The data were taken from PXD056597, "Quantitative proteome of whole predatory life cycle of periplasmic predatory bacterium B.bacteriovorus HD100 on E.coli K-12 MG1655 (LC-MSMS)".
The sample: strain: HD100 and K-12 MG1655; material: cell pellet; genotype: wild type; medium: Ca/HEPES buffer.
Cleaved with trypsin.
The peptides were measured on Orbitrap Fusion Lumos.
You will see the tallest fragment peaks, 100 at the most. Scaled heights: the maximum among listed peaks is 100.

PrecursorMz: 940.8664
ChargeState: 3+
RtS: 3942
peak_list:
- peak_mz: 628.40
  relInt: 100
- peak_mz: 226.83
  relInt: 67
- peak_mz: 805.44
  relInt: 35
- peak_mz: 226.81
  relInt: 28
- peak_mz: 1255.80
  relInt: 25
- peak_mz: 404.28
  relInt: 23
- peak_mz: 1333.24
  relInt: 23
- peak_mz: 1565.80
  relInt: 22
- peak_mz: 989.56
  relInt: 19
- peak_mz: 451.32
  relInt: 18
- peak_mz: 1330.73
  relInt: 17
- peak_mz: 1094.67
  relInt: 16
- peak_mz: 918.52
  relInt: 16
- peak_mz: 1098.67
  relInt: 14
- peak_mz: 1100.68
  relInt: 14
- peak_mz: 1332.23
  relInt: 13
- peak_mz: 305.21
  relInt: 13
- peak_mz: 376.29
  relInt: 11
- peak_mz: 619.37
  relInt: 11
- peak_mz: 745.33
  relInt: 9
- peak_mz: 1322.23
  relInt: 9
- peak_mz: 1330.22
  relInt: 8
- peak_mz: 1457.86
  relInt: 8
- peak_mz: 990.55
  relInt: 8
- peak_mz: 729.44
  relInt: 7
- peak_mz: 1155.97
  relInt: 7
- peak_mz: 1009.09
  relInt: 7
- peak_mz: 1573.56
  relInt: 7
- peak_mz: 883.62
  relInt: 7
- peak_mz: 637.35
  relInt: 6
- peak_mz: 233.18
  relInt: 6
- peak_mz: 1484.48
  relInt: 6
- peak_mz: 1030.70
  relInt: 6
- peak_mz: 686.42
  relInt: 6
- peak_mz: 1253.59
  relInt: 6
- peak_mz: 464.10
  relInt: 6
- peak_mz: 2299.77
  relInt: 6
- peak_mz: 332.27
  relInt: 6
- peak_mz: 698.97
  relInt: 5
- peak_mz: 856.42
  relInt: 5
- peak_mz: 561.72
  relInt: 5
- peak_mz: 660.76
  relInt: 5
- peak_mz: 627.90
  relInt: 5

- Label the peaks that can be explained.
  451.32 → y1
883.62 → y2
1030.70 → y3
1255.80 → y5
628.40 → y5(2+)
1457.86 → y7
729.44 → y7(2+)
404.28 → b1
619.37 → b3
805.44 → b5
918.52 → b6
989.56 → b7
1565.80 → b13
376.29 → a1
305.21 → cleaved tag

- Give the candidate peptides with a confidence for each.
  [TMTpro]-VSQADIASSSLSDPQFK[TMTpro]K[TMTpro]
Certainty: 99%
Lower-ranked matches: none found

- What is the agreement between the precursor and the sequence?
  The calculated value is m/z 940.8690, and the resulting error is -2.7 ppm.

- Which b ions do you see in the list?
  b1, b3, b5, b6, b7 and b13.

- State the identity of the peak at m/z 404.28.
  m/z 404.28 is due to b1, that is, the first residue (V), charge 1+.

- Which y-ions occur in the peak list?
  y1, y2, y3, y5 and y7.